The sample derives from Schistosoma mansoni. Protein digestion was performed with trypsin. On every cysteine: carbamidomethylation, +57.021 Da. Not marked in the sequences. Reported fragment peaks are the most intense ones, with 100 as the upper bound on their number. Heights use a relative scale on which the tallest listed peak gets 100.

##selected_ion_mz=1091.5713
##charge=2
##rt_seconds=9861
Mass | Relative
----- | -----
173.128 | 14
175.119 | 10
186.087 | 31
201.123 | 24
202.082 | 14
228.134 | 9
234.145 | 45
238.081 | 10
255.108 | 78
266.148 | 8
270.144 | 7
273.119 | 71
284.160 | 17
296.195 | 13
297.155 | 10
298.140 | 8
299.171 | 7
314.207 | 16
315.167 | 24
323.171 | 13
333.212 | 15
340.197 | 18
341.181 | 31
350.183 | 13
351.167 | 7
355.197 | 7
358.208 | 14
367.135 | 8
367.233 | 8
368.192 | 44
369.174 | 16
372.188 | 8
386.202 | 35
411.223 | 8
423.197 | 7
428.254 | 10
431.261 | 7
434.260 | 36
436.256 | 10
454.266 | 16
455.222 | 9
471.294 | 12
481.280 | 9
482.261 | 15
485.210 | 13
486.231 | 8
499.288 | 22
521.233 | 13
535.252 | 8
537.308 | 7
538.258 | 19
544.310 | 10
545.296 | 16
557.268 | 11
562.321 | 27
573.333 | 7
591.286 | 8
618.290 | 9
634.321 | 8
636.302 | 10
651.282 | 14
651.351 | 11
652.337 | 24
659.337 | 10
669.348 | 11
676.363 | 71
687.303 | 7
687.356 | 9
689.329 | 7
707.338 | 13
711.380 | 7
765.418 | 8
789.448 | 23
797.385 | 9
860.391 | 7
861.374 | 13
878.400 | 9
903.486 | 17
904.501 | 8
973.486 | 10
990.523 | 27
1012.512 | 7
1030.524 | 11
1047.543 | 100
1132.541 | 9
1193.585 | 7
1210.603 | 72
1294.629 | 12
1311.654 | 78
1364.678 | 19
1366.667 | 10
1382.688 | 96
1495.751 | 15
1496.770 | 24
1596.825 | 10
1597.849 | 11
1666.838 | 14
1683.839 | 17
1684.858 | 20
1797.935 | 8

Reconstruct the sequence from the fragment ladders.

Precursor record: m/z 1091.5713 | charge 2+ | neutral mass 2181.128 Da.

From a start of water plus a proton (19.018), the y ions read from the C-terminal end:
y2 234.145: +215.127 = tentatively K + S, order unknown
y3 333.212: +99.067 = V
y4 434.260: +101.048 = T
y5 562.321: +128.061 = Q
y6 676.363: +114.042 = N
y7 789.448: +113.085 = L/I
y8 903.486: +114.038 = N
y9 990.523: +87.037 = S
y10 1047.543: +57.020 = G
y11 1210.603: +163.060 = Y
y12 1311.654: +101.051 = T
y13 1382.688: +71.034 = A
y15 1596.825: +214.137 = tentatively L/I + T, order unknown
y16 1683.839: +87.014 = S
Subtracting the last y ion from MH+: 498.30 = residues not identified by this step

From a start of one proton (1.007), the b ions read from the N-terminal end:
b2 186.087: +185.080 = tentatively A + N, or G + Q, order unknown
b3 273.119: +87.032 = S
b4 386.202: +113.083 = L/I
b5 499.288: +113.086 = L/I
b7 687.356: +188.068 = tentatively G + M, or S + T, order unknown

Between the cleavages of b 687.356 and y 1596.825, by the precursor mass: 101.04 = T
Between the cleavages of b 687.356 and y 1382.688, by the precursor mass: 113.10 = L/I

So far the sequence reads [185.080]SLLSTLATYGSNLNQTV[215.127], with masses in place of the unread parts. Each L may be isoleucine.

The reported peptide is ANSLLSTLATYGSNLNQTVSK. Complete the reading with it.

185.080 Da is AN, whose residues add up to 185.080.
215.127 Da is SK, whose residues add up to 215.127.
Its calculated mass is 2181.128 Da, and the precursor gives 2181.128.

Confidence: high
Annotation: 173.13 [SL-28 internal] | 186.09 [b2] | 201.12 [SL internal] | 202.08 [NS internal] | 228.13 [NL internal] | 234.15 [y2] | 255.11 [b3-18] | 273.12 [b3] | 296.20 [SLL-18 internal] | 297.16 [NSL-18 internal] | 314.21 [SLL internal] | 315.17 [NSL internal] | 333.21 [y3] | 358.21 [a4] | 368.19 [b4-18] | 369.17 [b4-17] | 372.19 [GSNL internal] | 386.20 [b4] | 434.26 [y4] | 471.29 [a5] | 481.28 [b5-18] | 482.26 [b5-17] | 499.29 [b5] | 544.31 [y5-18] | 545.30 [y5-17] | 562.32 [y5] | 659.34 [y6-17] | 669.35 [b7-18] | 676.36 [y6] | 687.36 [b7] | 789.45 [y7] | 903.49 [y8] | 973.49 [y9-17] | 990.52 [y9] | 1030.52 [y10-17] | 1047.54 [y10] | 1193.59 [y11-17] | 1210.60 [y11] | 1294.63 [y12-17] | 1311.65 [y12] | 1364.68 [y13-18] | 1382.69 [y13] | 1596.83 [y15] | 1666.84 [y16-17] | 1683.84 [y16]